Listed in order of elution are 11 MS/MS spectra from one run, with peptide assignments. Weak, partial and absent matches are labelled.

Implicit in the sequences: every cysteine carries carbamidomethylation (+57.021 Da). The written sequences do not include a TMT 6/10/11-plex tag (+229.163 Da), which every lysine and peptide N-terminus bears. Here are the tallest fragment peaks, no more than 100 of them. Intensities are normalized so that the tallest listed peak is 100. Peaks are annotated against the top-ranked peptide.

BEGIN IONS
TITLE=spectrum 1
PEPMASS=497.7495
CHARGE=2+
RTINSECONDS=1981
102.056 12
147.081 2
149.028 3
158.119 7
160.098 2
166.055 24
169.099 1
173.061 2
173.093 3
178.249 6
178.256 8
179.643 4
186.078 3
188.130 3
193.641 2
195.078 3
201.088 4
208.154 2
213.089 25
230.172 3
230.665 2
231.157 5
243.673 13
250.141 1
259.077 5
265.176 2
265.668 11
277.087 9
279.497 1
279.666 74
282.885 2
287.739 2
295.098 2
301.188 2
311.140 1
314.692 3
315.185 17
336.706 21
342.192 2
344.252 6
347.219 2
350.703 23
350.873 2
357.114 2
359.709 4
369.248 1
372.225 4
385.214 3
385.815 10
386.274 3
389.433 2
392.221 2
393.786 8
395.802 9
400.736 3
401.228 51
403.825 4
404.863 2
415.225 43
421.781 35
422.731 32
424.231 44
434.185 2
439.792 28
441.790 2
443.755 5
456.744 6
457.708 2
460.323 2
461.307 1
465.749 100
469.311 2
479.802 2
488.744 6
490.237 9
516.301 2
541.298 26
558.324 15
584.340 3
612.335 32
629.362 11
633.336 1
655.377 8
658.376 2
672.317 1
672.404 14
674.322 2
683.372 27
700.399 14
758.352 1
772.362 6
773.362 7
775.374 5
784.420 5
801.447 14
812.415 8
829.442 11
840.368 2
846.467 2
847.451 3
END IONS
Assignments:
  102.056 immonium E
  166.055 y1
  230.172 cleaved tag
  277.087 y2-H2O
  295.098 y2
  315.185 b4++
  342.192 b5-NH3++
  350.703 b5++
  386.274 b1
  415.225 b6++
  465.749 precursor-CH4SO++
  488.744 precursor-H2O++
  541.298 b3-NH3
  558.324 b3
  612.335 b4-NH3
  629.362 b4
  672.404 a5
  683.372 b5-NH3
  700.399 b5
  801.447 a6
  812.415 b6-NH3
  829.442 b6
Proposed peptides: {"RGDAAEM[Oxidation]": 0.95}
Intensity explained: 43%
Order not fixed by the main ion series: G2-D3

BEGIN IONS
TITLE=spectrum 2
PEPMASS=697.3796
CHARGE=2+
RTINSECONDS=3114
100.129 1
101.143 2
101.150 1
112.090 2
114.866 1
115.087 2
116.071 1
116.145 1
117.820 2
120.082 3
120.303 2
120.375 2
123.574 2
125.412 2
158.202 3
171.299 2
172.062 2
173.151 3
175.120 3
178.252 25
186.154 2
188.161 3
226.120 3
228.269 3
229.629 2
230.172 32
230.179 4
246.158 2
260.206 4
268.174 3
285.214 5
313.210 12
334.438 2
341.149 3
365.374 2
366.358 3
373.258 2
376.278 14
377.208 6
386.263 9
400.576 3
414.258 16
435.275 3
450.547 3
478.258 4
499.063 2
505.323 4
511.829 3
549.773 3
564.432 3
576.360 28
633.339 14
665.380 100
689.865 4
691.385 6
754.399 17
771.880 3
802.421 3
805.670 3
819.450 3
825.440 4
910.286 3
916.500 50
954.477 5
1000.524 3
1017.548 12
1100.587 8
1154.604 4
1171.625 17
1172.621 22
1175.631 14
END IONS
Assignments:
  230.172 cleaved tag
  341.149 internal PQD
  376.278 y1
  377.208 b1
  414.258 b2-CH4SO
  478.258 b2
  505.323 y2
  576.360 y3
  665.380 precursor-CH4SO++
  691.385 y4
  754.399 b5-CH4SO
  802.421 y5-NH3
  819.450 y5
  825.440 b6-CH4SO
  916.500 y6
  954.477 b7-CH4SO
  1000.524 y7-NH3
  1017.548 y7
Proposed peptides: {"M[Oxidation]TPQDAEK": 0.99}
Intensity explained: 57%
Order not fixed by the main ion series: none

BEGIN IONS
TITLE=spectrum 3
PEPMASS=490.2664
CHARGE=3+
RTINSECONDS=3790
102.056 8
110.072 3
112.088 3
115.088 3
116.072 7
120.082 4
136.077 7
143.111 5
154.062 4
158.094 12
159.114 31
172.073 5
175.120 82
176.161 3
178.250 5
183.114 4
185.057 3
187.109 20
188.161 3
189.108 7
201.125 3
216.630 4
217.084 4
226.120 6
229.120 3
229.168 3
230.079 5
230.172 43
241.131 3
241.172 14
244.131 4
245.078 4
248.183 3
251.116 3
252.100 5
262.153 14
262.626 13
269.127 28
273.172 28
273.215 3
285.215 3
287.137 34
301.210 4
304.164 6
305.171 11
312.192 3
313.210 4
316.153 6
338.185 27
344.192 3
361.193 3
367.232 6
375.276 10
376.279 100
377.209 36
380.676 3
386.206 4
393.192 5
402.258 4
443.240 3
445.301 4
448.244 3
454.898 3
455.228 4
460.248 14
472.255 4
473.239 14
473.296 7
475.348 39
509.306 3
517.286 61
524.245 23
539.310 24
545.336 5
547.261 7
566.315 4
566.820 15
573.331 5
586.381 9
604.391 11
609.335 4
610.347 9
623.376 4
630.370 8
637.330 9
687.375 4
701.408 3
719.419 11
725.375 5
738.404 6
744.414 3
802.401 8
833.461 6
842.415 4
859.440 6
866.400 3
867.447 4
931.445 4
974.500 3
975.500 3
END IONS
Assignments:
  230.172 cleaved tag
  273.215 a1
  301.210 b1
  376.279 y1
  402.258 b2
  517.286 b3
  539.310 y2
  610.347 y3
  630.370 b4
  725.375 y4
  744.414 b5
  842.415 b6-NH3
  859.440 b6
Proposed peptides: {"ATDINDAM[Dioxidation]K": 0.90}
Intensity explained: 26%
Order not fixed by the main ion series: none

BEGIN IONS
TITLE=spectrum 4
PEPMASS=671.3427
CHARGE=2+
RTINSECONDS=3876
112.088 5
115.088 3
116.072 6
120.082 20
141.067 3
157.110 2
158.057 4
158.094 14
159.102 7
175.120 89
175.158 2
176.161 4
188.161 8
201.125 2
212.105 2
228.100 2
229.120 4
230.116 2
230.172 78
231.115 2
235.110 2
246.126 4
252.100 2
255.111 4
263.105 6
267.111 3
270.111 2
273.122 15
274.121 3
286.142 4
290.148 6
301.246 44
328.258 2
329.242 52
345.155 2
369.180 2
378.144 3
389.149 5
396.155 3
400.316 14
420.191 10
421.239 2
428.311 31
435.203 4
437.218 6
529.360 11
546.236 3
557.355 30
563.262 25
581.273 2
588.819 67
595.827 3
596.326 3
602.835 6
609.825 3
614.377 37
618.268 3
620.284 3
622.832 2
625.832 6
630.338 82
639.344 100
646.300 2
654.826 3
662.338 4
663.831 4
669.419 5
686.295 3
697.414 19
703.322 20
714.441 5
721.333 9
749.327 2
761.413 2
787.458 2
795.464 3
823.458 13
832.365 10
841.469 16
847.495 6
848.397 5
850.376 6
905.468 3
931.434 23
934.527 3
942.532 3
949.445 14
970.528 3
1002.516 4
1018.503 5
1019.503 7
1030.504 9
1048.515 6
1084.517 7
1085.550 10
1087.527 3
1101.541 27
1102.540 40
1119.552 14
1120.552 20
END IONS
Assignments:
  112.088 immonium R-NH3
  120.082 immonium F
  157.110 y1-H2O
  158.094 y1-NH3
  175.120 y1
  230.172 cleaved tag
  273.122 y2-NH3
  286.142 internal VEG
  290.148 y2
  301.246 a1
  329.242 b1
  400.316 a2
  420.191 y3-NH3
  428.311 b2
  437.218 y3
  529.360 a3
  557.355 b3
  614.377 b4
  662.338 precursor-H2O++
  905.468 b6
Proposed peptides: {"VVEGM[Dioxidation]QFDR": 0.90}
Intensity explained: 39%
Order not fixed by the main ion series: M5-Q6

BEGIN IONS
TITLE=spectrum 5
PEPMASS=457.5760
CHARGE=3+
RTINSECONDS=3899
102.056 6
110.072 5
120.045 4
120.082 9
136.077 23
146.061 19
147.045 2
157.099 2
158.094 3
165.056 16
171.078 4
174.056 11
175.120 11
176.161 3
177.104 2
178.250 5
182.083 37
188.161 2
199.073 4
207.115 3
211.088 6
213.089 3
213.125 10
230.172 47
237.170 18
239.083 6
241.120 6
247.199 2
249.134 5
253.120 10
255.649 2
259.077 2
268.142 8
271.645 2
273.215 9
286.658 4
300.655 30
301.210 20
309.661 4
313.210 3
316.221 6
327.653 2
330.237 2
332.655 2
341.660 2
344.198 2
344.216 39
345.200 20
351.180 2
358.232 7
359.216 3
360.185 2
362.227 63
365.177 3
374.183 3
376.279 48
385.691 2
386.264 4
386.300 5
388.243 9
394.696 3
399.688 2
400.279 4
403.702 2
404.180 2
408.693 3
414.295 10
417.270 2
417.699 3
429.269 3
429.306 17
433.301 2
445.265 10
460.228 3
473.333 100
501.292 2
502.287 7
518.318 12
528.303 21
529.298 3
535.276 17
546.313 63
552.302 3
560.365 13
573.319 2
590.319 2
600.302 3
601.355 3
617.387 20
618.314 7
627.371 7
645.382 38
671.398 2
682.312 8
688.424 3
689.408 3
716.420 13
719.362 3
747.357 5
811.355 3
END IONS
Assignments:
  102.056 immonium E
  230.172 cleaved tag
  237.170 y2++
  345.200 b1
  376.279 y1
  473.333 y2
  535.276 b2
  560.365 y3
  618.314 b3-CH4SO
  671.398 y4-H2O
  682.312 b3
  689.408 y4
  747.357 b4-CH4SO
  811.355 b4
Proposed peptides: {"DW[Trp->Kynurenin]M[Oxidation]ESPK": 0.90}
Intensity explained: 29%
Order not fixed by the main ion series: none

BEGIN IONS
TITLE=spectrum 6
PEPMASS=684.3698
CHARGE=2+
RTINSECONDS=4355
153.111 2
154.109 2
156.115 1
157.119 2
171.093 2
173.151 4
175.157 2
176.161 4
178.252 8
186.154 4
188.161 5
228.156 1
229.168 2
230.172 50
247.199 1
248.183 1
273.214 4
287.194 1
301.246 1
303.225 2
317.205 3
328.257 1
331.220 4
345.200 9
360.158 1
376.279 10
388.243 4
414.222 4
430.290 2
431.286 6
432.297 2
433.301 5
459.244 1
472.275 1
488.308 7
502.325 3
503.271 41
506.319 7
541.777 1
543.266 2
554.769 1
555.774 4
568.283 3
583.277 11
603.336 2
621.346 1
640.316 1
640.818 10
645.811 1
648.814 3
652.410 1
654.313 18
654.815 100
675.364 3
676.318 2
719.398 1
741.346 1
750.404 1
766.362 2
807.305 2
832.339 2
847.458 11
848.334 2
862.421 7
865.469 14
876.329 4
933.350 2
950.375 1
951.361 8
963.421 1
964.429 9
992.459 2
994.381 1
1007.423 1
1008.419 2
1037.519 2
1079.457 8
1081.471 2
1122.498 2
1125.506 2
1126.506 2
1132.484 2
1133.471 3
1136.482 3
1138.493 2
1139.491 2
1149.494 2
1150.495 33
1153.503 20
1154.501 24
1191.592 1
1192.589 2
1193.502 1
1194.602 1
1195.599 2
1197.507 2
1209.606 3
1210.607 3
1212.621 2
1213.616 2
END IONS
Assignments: -
Proposed peptides: unidentified

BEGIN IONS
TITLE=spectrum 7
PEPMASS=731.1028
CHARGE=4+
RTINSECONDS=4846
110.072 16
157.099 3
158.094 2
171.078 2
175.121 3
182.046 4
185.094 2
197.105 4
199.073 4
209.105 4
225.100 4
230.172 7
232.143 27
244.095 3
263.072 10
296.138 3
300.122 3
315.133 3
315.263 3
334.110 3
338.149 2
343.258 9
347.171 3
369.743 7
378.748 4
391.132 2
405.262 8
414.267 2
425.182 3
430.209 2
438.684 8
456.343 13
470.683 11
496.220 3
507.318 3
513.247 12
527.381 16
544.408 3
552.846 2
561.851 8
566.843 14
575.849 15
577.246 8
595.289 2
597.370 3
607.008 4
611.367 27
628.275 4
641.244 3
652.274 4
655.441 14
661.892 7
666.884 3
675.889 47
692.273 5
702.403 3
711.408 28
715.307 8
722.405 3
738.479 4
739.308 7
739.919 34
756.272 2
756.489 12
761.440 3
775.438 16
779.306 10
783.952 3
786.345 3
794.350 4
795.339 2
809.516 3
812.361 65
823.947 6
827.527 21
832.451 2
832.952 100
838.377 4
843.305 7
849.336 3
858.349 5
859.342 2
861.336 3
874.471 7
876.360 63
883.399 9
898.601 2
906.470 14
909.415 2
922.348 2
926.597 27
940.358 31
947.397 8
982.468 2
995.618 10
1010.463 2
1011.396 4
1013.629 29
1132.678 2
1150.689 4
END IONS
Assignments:
  110.072 immonium H
  157.099 internal PS-CO
  158.094 y1-NH3
  175.121 y1
  185.094 internal PS
  197.105 internal SH-CO
  209.105 internal HA
  225.100 internal SH
  230.172 cleaved tag
  232.143 y2
  244.095 internal GAD
  263.072 internal DM[Oxidation]
  296.138 internal SHA
  300.122 internal PSD
  315.133 internal AGAD
  315.263 a1
  334.110 internal ADM[Oxidation]
  338.149 internal HAE
  343.258 b1
  347.171 y3
  391.132 internal GADM[Oxidation]
  425.182 internal SHAE
  456.343 b2
  470.683 y8++
  527.381 b3
  566.843 b9-H2O++
  575.849 b9++
  611.367 b10++
  641.244 y5
  655.441 b4
  666.884 b11-H2O++
  675.889 b11++
  702.403 b12-H2O++
  711.408 b12++
  738.479 b5-H2O
  739.919 b13++
  756.272 y6
  756.489 b5
  775.438 b14++
  809.516 b6-H2O
  823.947 b15-H2O++
  827.527 b6
  832.952 b15++
  843.305 y7
  898.601 a7
  906.470 b16++
  922.348 y8-H2O
  926.597 b7
  940.358 y8
  995.618 b8-H2O
  1011.396 y9
  1013.629 b8
  1132.678 b9-H2O
  1150.689 b9
Proposed peptides: {"LLAQTAVSHAEAGADM[Oxidation]VAPSDMM[Dioxidation]DGR": 0.55, "LLAQTAVSHAEAGADM[Oxidation]VAPSDM[Dioxidation]MDGR": 0.30}
Positional isomers that this scan does not fully resolve.

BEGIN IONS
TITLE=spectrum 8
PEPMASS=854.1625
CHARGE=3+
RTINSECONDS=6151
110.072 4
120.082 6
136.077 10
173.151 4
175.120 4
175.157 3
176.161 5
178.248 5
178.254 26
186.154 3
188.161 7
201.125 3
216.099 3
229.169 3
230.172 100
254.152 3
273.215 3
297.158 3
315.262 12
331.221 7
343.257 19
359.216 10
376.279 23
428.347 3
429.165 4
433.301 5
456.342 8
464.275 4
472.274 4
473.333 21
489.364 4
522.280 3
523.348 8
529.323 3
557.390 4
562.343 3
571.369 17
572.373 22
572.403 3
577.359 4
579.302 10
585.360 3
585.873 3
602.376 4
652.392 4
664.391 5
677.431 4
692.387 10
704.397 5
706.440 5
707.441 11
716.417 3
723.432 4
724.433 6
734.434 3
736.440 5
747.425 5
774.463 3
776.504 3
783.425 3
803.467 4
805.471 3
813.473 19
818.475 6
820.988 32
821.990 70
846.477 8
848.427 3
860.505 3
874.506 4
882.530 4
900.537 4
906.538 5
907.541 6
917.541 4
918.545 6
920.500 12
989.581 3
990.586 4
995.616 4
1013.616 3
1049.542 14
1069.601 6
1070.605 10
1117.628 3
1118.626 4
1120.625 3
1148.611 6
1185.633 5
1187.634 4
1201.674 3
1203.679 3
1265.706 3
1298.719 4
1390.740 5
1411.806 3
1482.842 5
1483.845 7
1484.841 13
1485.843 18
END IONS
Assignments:
  136.077 immonium Y
  230.172 cleaved tag
  331.221 a1
  359.216 b1
  376.279 y1
  473.333 y2
  522.280 b2
  577.359 y6-NH3++
  579.302 b3
  585.873 y6++
  602.376 y3
  664.391 a4
  692.387 b4
  716.417 y4
  805.471 b5
  813.473 y5
  820.988 y10++
  874.506 b11++
  920.500 b6
  1049.542 b7
  1120.625 a8
  1148.611 b8
  1390.740 b10
Proposed peptides: {"EYGLIDEVLEKPNQ[Deamidated]PK": 0.98}
Intensity explained: 38%
Order not fixed by the main ion series: L9-E10

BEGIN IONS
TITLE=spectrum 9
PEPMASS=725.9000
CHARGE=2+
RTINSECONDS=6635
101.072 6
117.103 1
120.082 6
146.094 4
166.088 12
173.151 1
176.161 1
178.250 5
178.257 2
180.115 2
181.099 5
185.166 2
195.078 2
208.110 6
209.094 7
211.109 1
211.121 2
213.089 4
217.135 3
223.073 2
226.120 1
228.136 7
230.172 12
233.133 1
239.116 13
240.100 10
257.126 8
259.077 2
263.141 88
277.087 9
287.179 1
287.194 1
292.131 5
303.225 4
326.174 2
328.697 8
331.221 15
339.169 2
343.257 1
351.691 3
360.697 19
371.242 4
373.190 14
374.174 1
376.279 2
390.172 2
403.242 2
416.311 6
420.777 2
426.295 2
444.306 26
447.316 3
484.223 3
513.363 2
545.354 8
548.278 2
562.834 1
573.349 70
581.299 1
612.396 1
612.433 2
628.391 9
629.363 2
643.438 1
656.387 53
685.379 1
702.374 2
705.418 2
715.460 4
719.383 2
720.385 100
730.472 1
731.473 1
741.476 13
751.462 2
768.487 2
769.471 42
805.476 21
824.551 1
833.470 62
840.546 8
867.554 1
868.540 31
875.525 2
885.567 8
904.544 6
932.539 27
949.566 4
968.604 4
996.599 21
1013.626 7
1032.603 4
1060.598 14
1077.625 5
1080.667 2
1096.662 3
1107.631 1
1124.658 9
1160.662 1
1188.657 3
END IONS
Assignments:
  101.072 immonium Q
  120.082 immonium F
  166.088 y1
  226.120 internal QP
  228.136 internal VQ
  230.172 cleaved tag
  257.126 internal QQ
  259.077 internal EM[Oxidation]-H2O
  263.141 y2
  277.087 internal EM[Oxidation]
  303.225 a1
  331.221 b1
  373.190 y3-H2O
  374.174 y3-NH3
  390.172 internal LEM[Oxidation]
  416.311 a2
  426.295 b2-H2O
  444.306 b2
  545.354 a3
  573.349 b3
  656.387 b4-CH4SO
  702.374 b4-H2O
  720.385 b4
  769.471 b5-CH4SO
  805.476 a5
  833.470 b5
  868.540 b6-CH4SO
  904.544 a6
  932.539 b6
  996.599 b7-CH4SO
  1032.603 a7
  1060.598 b7
  1124.658 b8-CH4SO
  1160.662 a8
  1188.657 b8
Proposed peptides: {"TLEM[Oxidation]IVQQPF": 0.99}
Intensity explained: 75%
Order not fixed by the main ion series: none

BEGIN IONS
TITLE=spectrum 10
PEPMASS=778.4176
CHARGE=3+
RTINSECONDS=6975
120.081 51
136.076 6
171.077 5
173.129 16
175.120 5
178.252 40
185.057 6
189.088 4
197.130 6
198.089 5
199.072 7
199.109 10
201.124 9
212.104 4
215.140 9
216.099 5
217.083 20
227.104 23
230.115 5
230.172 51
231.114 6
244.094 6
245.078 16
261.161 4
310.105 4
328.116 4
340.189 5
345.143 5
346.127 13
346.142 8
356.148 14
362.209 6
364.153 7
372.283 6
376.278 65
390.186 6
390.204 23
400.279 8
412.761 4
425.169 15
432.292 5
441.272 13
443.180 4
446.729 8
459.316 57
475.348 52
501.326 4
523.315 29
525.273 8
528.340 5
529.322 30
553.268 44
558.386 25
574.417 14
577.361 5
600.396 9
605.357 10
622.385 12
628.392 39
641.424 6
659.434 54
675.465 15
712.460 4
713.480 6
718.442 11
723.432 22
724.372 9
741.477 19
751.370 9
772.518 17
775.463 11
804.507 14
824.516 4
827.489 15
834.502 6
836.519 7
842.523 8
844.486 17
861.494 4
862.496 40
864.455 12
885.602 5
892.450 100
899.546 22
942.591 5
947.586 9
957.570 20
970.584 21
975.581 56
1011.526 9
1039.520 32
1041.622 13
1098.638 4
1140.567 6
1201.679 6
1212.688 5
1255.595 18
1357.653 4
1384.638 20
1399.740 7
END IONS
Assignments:
  120.081 immonium F
  136.076 immonium Y
  230.172 cleaved tag
  328.116 internal TDE-H2O
  340.189 internal PEL
  346.127 internal TDE
  346.142 internal FTD-H2O
  362.209 a1
  364.153 internal FTD
  376.278 y1
  390.204 b1
  459.316 y2-CH4SO
  523.315 y2
  525.273 a2
  553.268 b2
  558.386 y3-CH4SO
  605.357 y3-NH3
  622.385 y3
  659.434 y4-CH4SO
  723.432 y4
  772.518 y5-CH4SO
  836.519 y5
  864.455 a5
  885.602 y6-CH4SO
  892.450 b5
  1011.526 a6
  1039.520 b6
  1140.567 b7
  1255.595 b8
  1384.638 b9
Proposed peptides: {"CYPELFTDELITVM[Oxidation]K": 0.99}
Intensity explained: 46%
Order not fixed by the main ion series: P3-L5

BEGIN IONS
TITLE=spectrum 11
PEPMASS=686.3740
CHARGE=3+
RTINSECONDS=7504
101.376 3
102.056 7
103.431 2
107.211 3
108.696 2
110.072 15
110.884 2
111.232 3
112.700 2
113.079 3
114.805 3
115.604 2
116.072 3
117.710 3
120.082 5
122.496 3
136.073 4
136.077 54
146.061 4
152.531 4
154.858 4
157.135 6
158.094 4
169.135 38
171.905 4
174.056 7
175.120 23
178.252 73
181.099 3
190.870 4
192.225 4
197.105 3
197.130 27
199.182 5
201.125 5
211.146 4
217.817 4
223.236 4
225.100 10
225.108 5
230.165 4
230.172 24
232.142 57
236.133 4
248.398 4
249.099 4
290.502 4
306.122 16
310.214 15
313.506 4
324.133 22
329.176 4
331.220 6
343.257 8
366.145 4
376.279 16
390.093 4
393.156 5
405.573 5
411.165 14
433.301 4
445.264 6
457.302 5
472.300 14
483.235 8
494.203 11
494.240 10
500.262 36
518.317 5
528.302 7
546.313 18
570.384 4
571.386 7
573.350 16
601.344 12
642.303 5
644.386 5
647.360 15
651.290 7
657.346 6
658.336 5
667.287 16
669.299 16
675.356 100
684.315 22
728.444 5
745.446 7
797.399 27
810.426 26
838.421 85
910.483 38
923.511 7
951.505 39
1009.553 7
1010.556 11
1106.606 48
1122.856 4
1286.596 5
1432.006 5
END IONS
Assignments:
  102.056 immonium E
  120.082 immonium F
  136.077 immonium Y
  158.094 y1-NH3
  169.135 internal PV-CO
  175.120 y1
  197.130 internal PV
  211.146 internal LP
  230.172 cleaved tag
  232.142 y2
  310.214 internal LPV
  331.220 b1
  445.264 b2
  494.240 y4
  518.317 a3
  528.302 b3-H2O
  546.313 b3
  601.344 y10-H2O++
  647.360 a4
  657.346 b4-H2O
  667.287 y5-NH3
  675.356 b4
  684.315 y5
  797.399 y6
  810.426 a5
  838.421 b5
  910.483 y7
  923.511 a6
  951.505 b6
  1009.553 y8
  1106.606 y9
Proposed peptides: {"TNTEYLPVLLW[Trp->Kynurenin]FDGR": 0.90}
Intensity explained: 60%
Order not fixed by the main ion series: F12-D13

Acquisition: This sample is of Desulfitobacterium hafniense DCB-2 origin. Recorded for this sample: strain: DCB-2; material: cells; extract: OFF-Gel peptide fraction; fraction: 01. Protease: trypsin. Instrument and fragmentation method: Orbitrap Fusion Lumos, HCD.